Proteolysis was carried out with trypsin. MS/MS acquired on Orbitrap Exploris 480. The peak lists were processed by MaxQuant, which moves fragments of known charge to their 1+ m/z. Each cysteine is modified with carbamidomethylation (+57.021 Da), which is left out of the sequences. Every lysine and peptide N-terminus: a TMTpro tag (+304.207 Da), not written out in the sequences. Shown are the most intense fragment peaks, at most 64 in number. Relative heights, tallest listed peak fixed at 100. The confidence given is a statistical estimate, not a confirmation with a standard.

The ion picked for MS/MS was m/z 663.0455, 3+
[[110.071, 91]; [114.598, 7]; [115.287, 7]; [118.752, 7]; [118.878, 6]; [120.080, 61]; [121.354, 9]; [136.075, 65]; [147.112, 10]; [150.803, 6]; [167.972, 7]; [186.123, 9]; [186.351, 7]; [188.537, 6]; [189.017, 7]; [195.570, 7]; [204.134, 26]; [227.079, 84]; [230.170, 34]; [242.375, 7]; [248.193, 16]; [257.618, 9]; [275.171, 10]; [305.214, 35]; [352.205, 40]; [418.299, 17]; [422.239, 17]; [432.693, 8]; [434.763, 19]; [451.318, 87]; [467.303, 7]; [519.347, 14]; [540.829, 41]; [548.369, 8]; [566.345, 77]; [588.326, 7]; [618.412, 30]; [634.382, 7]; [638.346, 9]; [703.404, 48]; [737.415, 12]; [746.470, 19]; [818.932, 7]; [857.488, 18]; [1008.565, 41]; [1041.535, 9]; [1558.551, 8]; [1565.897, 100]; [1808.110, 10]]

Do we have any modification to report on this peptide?
No reportable modification.

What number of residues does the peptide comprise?
Residue count: 11.

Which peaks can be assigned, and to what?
{"110.071": "immonium H", "120.080": "immonium F", "136.075": "immonium Y", "305.214": "intact tag", "352.205": "y3(2+)", "418.299": "b1", "451.318": "y1", "519.347": "b2", "566.345": "y2", "618.412": "b3", "703.404": "y3", "746.470": "b4", "1008.565": "b6"}

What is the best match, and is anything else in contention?
LTVQFDYLHDK
P(correct): 99%
Lower-ranked matches: none

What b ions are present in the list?
b1, b2, b3, b4 and b6.

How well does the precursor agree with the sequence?
Since the calculated m/z is 663.0430, the error works out to +3.8 ppm.

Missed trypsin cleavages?
Count: 0.